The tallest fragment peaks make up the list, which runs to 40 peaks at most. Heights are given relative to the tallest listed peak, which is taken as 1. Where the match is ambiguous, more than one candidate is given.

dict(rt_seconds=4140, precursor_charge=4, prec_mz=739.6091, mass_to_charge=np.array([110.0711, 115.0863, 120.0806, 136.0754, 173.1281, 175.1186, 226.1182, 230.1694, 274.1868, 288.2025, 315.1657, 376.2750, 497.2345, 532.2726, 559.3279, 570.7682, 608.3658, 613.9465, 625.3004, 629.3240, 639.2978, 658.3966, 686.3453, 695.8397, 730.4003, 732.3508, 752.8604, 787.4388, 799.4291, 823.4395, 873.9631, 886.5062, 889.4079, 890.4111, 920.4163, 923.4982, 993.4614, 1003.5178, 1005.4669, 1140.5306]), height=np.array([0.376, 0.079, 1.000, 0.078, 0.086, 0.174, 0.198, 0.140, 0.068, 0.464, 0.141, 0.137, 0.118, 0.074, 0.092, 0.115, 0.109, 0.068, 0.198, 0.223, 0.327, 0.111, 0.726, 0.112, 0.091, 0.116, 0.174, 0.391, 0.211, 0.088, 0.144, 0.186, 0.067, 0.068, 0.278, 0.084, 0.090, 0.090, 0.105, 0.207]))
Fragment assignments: y1+ +R = 175.1186; y2+ +L = 288.2025; y4+ +ED = 532.2726; y5+ +P = 629.3240; y5++ = 315.1657; y6+ +G = 686.3453; y7+ +L = 799.4291; y9+ +GF = 1003.5178; b4+ = 732.3508; b6+ +FN = 993.4614; b6++ = 497.2345; b7+ +F = 1140.5306; b7++ = 570.7682; b8++ +H = 639.2978; b9++ +I = 695.8397; b10++ +N = 752.8604; b13++ +YGD = 920.4163; b13+++ = 613.9465; b15++ +LG = 1005.4669; imm. H = 110.0711; imm. F = 120.0806; imm. Y = 136.0754; tag ion = 230.1694
Top candidate: (+229.16)-YSHDFNFHINYGDLGFLGPEDLR
Estimated confidence: 99%
Other possibilities: none
Modified residues: a TMT 6/10/11-plex tag on the N-terminus; Molecular formula: C134[13C]4H192N33[15N]O39; Monoisotopic mass: 2954.4190 Da; Precursor mass error: -4.0 ppm; Explained intensity: 71%; Backbone bonds with an ion: 15 of 22; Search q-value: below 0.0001; Precursor neutral mass: 2954.407 Da; Stretches of unproven order: Y1-D4, F5-N6, Y11-D13, E20-D21
Probable co-eluting peptide: (+229.16)-ETVVEVPQVTWEDIGGLEDVK(+229.16)R (4+, m/z 739.91): b3+ = 559.3279; b4+ = 658.3966; b5+ = 787.4388; b6+ = 886.5062

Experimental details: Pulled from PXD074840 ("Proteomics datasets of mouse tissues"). Organism: Mus musculus. The sample: strain: C57BL/6N; sex: male and female mixed in TMT set. Proteins were proteolysed with trypsin. The measurements used Orbitrap Exploris 240 as the mass spectrometer and HCD for fragmentation.